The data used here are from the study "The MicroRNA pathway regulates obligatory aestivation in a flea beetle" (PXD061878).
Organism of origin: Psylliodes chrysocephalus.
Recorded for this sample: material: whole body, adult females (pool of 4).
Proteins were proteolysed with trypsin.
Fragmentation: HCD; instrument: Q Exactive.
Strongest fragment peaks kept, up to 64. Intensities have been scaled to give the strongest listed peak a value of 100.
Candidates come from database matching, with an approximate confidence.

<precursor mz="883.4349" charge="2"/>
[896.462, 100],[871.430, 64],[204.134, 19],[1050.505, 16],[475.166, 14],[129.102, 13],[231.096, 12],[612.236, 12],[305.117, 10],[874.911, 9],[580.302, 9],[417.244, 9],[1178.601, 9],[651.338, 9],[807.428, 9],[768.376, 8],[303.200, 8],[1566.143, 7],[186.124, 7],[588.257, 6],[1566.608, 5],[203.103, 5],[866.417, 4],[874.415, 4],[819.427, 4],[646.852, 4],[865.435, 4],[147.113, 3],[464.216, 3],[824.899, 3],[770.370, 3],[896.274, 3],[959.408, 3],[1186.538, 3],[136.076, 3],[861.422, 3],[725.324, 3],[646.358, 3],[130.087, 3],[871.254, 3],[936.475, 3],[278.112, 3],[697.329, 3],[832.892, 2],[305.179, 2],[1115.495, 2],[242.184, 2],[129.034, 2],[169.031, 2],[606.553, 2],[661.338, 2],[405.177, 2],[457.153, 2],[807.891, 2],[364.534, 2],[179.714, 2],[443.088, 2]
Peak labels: y(1)+ +K (147.113) | y(2)+ +G (204.134) | y(3)+ +V (303.200) | y(4)+ +N (417.244) | y(5)+ +Y (580.302) | y(6)+ +A (651.338) | y(8)+ +GV (807.428) | y(9)+ +E (936.475) | y(10)+ +N (1050.505) | y(11)+ +K (1178.601) | y(12)++ +L (646.358) | y(14)++ +ED (768.376) | y(15)++ +E (832.892) | b(2)+ +TE (231.096) | b(4)+ +ED (475.166) | b(5)+ +L (588.257) | b(8)+ +KNE (959.408) | b(10)+ +GV (1115.495) | b(11)+ +A (1186.538) | y(1)-H2O+ (129.102) | y(1)-NH3+ (130.087) | y(2)-H2O+ (186.124) | b(4)-H2O+ (457.153) | a(2)+ (203.103) | precursor-H2O++ (874.415) | precursor-NH3++ (874.911) | imm(Y) (136.076)
Call: TEEDLKNEGVAYNVGK, 99%
Molecular formula: C75H120N20O29; Precursor mass error: +1.3 ppm; Source protein: Dihydrolipoyl dehydrogenase (PSYICH_LOCUS2886, A0A9P0G820); Location: 402-417; Observed mass: 1764.855 Da; Order not fixed by the main ion series: E3-D4, G9-V10